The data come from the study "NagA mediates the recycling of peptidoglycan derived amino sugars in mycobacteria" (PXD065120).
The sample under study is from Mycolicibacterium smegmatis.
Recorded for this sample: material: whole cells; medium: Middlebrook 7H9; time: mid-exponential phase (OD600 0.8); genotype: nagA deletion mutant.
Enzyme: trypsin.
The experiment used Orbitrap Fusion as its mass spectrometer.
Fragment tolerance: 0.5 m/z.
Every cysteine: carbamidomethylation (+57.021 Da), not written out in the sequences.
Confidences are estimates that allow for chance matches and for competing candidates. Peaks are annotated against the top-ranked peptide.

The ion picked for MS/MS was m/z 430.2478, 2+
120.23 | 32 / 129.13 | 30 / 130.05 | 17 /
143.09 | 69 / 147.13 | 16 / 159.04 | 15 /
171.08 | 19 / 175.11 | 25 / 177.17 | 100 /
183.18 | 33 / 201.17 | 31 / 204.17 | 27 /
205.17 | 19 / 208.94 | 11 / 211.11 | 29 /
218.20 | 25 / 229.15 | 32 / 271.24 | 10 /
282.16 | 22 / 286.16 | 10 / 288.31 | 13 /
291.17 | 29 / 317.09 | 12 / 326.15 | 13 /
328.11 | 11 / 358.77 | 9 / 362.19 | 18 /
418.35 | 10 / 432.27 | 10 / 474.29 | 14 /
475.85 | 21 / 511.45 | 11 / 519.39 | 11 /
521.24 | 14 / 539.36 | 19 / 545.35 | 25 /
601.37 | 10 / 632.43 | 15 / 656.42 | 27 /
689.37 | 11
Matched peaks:
m/z 147.13: y1
m/z 204.17: y2
m/z 291.17: y3
m/z 362.19: y4
m/z 689.37: y7
m/z 171.08: b2
m/z 286.16: b3
m/z 656.42: b7
m/z 129.13: y1-H2O
m/z 143.09: a2
Shortlist: {"GLDLVASGK": "strong"}
Mods: none | Chemical formula: C37H66N10O13 | Calculated monoisotopic mass: 858.4811 Da | Matched intensity: 29% | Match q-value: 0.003